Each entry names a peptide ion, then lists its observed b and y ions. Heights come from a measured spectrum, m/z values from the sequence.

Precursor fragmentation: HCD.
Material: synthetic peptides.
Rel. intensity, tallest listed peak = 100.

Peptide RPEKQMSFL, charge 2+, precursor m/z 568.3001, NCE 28
Peak: 132.102 / 10 (y1); Peak: 254.161 / 7 (b2); Peak: 279.170 / 30 (y2); Peak: 366.202 / 7 (y3); Peak: 383.204 / 11 (b3); Peak: 385.703 / 10 (b6^2); Peak: 429.219 / 17 (b7^2); Peak: 502.753 / 100 (b8^2);
Peak: 511.299 / 25 (b4); Peak: 639.357 / 21 (b5); Peak: 753.396 / 6 (y6); Peak: 770.398 / 42 (b6); Peak: 857.430 / 27 (b7); Peak: 1004.498 / 6 (b8)

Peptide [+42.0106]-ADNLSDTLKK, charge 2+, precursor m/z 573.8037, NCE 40
Peak: 147.113 / 34 (y1); Peak: 229.082 / 44 (b2); Peak: 275.208 / 62 (y2); Peak: 343.125 / 47 (b3); Peak: 388.292 / 18 (y3); Peak: 456.209 / 14 (b4); Peak: 489.340 / 30 (y4); Peak: 604.366 / 24 (y5);
Peak: 691.398 / 100 (y6); Peak: 804.483 / 34 (y7); Peak: 918.525 / 12 (y8); Peak: 1033.552 / 8 (y9)

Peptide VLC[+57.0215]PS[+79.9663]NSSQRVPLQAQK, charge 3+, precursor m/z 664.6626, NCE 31
Peak: 147.113 / 31 (y1); Peak: 213.160 / 100 (b2); Peak: 275.171 / 21 (y2); Peak: 342.706 / 4 (y6^2); Peak: 346.208 / 38 (y3); Peak: 373.190 / 88 (b3); Peak: 474.267 / 10 (y4); Peak: 577.836 / 9 (y10^2);
Peak: 621.352 / 18 (y11^2); Peak: 678.373 / 37 (y12^2); Peak: 684.404 / 75 (y6); Peak: 783.472 / 12 (y7); Peak: 810.399 / 40 (y14^2); Peak: 890.414 / 50 (y15^2)